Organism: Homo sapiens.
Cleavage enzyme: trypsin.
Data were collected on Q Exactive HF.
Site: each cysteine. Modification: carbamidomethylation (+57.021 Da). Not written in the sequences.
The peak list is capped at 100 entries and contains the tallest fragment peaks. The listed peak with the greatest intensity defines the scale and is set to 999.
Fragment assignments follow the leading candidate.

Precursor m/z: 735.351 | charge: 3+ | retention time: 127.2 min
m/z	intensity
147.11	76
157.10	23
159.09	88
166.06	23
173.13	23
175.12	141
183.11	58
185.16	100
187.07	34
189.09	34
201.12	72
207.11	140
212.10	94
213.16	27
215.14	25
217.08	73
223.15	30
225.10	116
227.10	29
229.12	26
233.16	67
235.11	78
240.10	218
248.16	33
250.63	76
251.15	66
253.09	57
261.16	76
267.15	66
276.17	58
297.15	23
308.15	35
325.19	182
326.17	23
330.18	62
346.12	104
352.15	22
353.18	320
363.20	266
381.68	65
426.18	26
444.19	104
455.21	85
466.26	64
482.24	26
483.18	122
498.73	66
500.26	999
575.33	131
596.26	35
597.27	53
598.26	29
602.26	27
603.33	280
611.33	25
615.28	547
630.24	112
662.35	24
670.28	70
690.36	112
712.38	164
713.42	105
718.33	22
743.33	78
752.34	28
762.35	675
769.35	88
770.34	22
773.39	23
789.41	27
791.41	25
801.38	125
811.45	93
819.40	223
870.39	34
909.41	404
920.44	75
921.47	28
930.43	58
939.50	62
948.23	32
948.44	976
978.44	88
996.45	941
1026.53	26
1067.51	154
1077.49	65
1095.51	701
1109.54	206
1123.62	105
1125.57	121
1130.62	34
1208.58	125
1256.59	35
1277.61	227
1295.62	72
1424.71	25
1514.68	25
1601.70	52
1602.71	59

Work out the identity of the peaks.
175.12: y1
276.17: y2
363.20: y3
500.26: y4
250.63: y4++
615.28: y5
308.15: y5++
762.35: y6
381.68: y6++
909.41: y7
455.21: y7++
996.45: y8
498.73: y8++
1109.54: y9
1256.59: y10
1514.68: y12
1601.70: y13
240.10: b2
353.18: b3
466.26: b4
603.33: b5
690.36: b6
819.40: b7
948.44: b8
1095.51: b9
1208.58: b10
1295.62: b11
482.24: y4-H2O
597.27: y5-H2O
598.26: y5-NH3
978.44: y8-H2O
930.43: b8-H2O
1077.49: b9-H2O
1277.61: b11-H2O
212.10: a2
325.19: a3
575.33: a5
791.41: a7
920.44: a8
1067.51: a9
173.13: internal LS-CO
183.11: internal LS-H2O
189.09: internal ST
201.12: internal LS
207.11: internal SF-CO
217.08: internal SE
223.15: internal LH-CO
225.10: internal HS
233.16: internal FL-CO
235.11: internal SF
251.15: internal LH
253.09: internal DH
261.16: internal FL
346.12: internal SEE
1602.71: y13 isotope

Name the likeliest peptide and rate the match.
#1 [-17.0265]-QQILHSEEFLSFFDHSTR (almost certain, 99%)